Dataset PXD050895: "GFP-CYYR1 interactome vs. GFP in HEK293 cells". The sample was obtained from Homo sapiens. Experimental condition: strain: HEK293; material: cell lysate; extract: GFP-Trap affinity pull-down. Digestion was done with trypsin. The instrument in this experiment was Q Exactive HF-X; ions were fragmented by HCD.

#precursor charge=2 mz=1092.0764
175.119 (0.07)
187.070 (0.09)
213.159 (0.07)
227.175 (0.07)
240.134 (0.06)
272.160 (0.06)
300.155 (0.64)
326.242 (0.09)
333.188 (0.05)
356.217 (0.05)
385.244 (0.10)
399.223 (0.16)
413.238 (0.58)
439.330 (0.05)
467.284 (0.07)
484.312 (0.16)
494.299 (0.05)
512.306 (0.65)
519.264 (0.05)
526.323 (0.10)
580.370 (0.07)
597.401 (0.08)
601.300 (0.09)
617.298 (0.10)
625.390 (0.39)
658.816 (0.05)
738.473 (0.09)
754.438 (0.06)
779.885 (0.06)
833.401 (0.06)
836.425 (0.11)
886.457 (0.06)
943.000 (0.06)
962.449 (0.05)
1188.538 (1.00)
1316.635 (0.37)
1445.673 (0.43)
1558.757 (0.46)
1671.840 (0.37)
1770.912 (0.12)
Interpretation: GEILVIIEKPEEQWWSAR
P(correct): 99%
Mods: none | Formula: C101H155N25O29 | Precursor error: -1.8 ppm | Backbone bonds with an ion: 13 of 17 | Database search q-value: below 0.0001 | From protein: Crk-like protein (CRKL, P46109) | Neutral mass: 2182.138 Da | Residues the ladder does not order: G1-E2, P10-E11, Q13-W14, S16-A17
Fragment matches:
y1: 175.119
b2: 187.070
internal LV: 213.159
internal IL: 227.175
a3: 272.160
b3: 300.155
internal ILV: 326.242
y3: 333.188
internal EIL: 356.217
a4: 385.244
b4: 413.238
internal ILVI: 439.330
a5: 484.312
b5-H2O: 494.299
b5: 512.306
y4: 519.264
b6: 625.390
y10 2+: 658.816
b7: 738.473
y12 2+: 779.885
y6: 833.401
y13 2+: 836.425
y7: 962.449
y9: 1188.538
y10: 1316.635
y11: 1445.673
y12: 1558.757
y13: 1671.840
y14: 1770.912